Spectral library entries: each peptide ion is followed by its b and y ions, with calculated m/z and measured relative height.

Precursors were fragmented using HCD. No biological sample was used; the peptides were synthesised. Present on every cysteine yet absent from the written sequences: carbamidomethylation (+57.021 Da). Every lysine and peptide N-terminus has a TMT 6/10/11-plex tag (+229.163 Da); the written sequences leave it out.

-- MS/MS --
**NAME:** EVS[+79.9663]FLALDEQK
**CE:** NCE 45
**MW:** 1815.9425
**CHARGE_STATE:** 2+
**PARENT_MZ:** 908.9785
# Ion m/z	RelativeIntensity	ion
359.213	100	b1
376.276	37	y1
458.281	25	b2
504.334	20	y2
633.377	22	y3
748.404	11	y4
861.488	8	y5
932.525	11	y6
1045.609	4	y7

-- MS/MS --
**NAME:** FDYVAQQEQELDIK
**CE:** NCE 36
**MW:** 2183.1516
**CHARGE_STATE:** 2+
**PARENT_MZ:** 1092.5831
# Ion m/z	RelativeIntensity	ion
376.276	55	y1
377.239	15	b1
489.360	100	y2
492.266	95	b2
604.387	26	y3
655.329	57	b3
717.471	19	y4
754.397	63	b4
825.434	35	b5
846.513	12	y5
953.493	26	b6
974.572	11	y6
1081.552	16	b7
1103.615	12	y7
1210.594	15	b8
1231.673	11	y8
1338.653	5	b9
1359.732	7	y9
1430.769	22	y10
1467.695	9	b10
1529.837	6	y11
1580.779	1	b11
1692.901	7	y12
1695.806	19	b12
1807.927	2	y13
1808.890	4	b13

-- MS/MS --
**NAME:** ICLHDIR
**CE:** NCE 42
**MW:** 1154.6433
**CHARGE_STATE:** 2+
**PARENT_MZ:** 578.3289
# Ion m/z	RelativeIntensity	ion
175.119	32	y1
288.203	100	y2
343.254	12	b1
377.218	4	b4 2+
403.230	2	y3
434.731	12	b5 2+
491.273	1	b6 2+
503.285	23	b2
540.289	2	y4
616.369	13	b3
753.428	3	b4
813.404	3	y6
868.455	12	b5

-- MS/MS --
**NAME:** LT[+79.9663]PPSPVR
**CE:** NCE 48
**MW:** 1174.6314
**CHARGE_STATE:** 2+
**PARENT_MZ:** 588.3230
# Ion m/z	RelativeIntensity	ion
175.119	100	y1
274.187	3	y2
326.692	3	y6 2+
343.254	70	b1
371.240	26	y3
458.272	19	y4
524.268	4	b2
555.325	19	y5
652.378	91	y6

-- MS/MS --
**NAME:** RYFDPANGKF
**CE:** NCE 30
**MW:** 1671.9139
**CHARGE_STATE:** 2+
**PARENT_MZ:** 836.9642
# Ion m/z	RelativeIntensity	ion
386.271	7	b1
523.344	1	y2
580.366	5	y3
694.409	2	y4
696.403	1	b3
754.425	7	b9 2+
765.446	1	y5
811.430	100	b4
862.498	86	y6
977.525	1	y7
1287.657	2	y9

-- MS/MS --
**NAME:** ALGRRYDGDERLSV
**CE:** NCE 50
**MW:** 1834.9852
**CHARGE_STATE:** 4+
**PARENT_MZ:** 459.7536
# Ion m/z	RelativeIntensity	ion
118.086	28	y1
205.118	21	y2
261.843	15	b5 3+
301.207	100	b1
314.211	14	b4 2+
316.198	4	b6 3+
354.540	48	b7 3+
373.547	8	b8 3+
392.261	5	b5 2+
411.889	53	b9 3+
414.291	26	b2
454.904	6	b10 3+
471.313	14	b3
473.793	7	b6 2+
474.303	17	y4
531.306	6	b7 2+
559.817	7	b8 2+
603.346	24	y5
617.331	7	b9 2+
627.414	10	b4
681.852	12	b10 2+
718.373	2	y6
775.394	8	y7

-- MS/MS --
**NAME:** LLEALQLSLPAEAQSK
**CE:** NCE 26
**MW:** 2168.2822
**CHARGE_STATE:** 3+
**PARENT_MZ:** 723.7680
# Ion m/z	RelativeIntensity	ion
296.187	1	y3 2+
376.276	16	y1
396.227	1	y5 2+
456.338	1	b2
463.308	20	y2
480.272	62	y7 2+
536.814	6	y8 2+
585.381	3	b3
591.366	20	y3
656.418	19	b4
662.403	18	y4
769.502	22	b5
791.446	10	y5
862.483	5	y6
897.561	21	b6
959.536	100	y7
1010.645	8	b7
1072.620	3	y8
1097.677	10	b8
1159.652	4	y9
1210.761	9	b9
1272.736	1	y10

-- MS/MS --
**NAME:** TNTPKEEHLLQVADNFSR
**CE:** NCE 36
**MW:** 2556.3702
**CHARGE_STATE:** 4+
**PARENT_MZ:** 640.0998
# Ion m/z	RelativeIntensity	ion
175.119	8	y1
262.151	2	y2
331.218	2	b1
409.219	2	y3
445.261	5	b2
465.926	76	b8 3+
500.813	10	b5 2+
503.621	24	b9 3+
523.262	23	y4
525.272	1	y9 2+
541.315	11	b10 3+
546.308	6	b3
565.335	23	b6 2+
584.002	14	b11 3+
617.024	2	b12 3+
629.856	100	b7 2+
638.289	11	y5
679.046	1	b14 3+
698.385	55	b8 2+
709.326	34	y6
754.927	11	b9 2+
808.395	30	y7
811.469	7	b10 2+
875.499	3	b11 2+
936.453	29	y8
1049.537	23	y9
1162.621	5	y10

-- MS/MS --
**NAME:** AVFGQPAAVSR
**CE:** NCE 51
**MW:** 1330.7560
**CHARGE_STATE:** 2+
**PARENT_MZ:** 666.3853
# Ion m/z	RelativeIntensity	ion
175.119	48	y1
262.151	13	y2
301.207	100	b1
361.219	5	y3
400.276	71	b2
432.257	4	y4
503.294	3	y5
547.344	42	b3
600.346	12	y6
604.366	39	b4
732.424	48	b5
785.426	4	y8
829.477	1	b6
900.514	2	b7
932.495	2	y9
1031.563	1	y10

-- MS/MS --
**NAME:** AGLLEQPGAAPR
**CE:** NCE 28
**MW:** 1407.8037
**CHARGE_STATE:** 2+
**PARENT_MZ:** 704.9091
# Ion m/z	RelativeIntensity	ion
175.119	10	y1
272.172	20	y2
301.207	47	b1
343.209	15	y3
358.229	15	b2
414.246	3	y4
471.313	35	b3
568.320	38	y6
584.397	32	b4
696.379	100	y7
713.440	69	b5
825.421	24	y8
841.498	53	b6
938.505	28	y9
995.572	4	b8
1051.589	4	y10
1066.609	10	b9
1108.611	28	y11
1137.646	24	b10

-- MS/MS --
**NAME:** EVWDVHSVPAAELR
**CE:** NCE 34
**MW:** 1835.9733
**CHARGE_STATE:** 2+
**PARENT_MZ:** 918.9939
# Ion m/z	RelativeIntensity	ion
175.119	28	y1
288.203	47	y2
359.213	69	b1
417.246	3	y3
458.281	44	b2
488.283	3	y4
490.270	3	y9 2+
541.777	8	b7 2+
559.320	6	y5
644.361	14	b3
656.373	47	y6
710.875	3	b11 2+
739.891	3	y13 2+
755.441	14	y7
759.387	100	b4
775.396	6	b12 2+
842.473	31	y8
858.456	31	b5
979.532	33	y9
995.515	14	b6
1078.600	44	y10
1082.547	11	b7
1181.615	8	b8
1193.627	11	y11
1379.707	17	y12
1478.775	6	y13

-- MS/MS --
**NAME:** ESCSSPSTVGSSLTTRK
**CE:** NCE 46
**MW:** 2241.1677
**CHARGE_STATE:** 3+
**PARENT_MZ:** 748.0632
# Ion m/z	RelativeIntensity	ion
317.216	3	y3 2+
359.213	87	b1
376.276	100	y1
446.245	47	b2
532.377	6	y2
606.275	56	b3
633.424	6	y3
683.399	6	y11 2+
693.307	63	b4
731.925	12	y12 2+
734.472	6	y4
780.340	92	b5
847.556	6	y5
934.588	8	y6
942.488	4	y16 2+
964.424	12	b7
1021.620	4	y7
1065.472	11	b8
1078.642	32	y8
1177.710	9	y9
1365.790	7	y11
1462.843	13	y12

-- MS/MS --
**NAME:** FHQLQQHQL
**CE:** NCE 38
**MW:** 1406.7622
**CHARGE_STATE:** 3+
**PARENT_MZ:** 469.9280
# Ion m/z	RelativeIntensity	ion
132.102	8	y1
257.652	19	b2 2+
260.160	5	y2
321.682	76	b3 2+
377.239	82	b1
378.224	22	b4 2+
397.219	17	y3
442.253	32	b5 2+
506.282	11	b6 2+
514.298	100	b2
525.278	2	y4
574.812	2	b7 2+
642.356	29	b3
653.337	3	y5
755.440	15	b4
766.421	3	y6
883.499	14	b5
1011.557	9	b6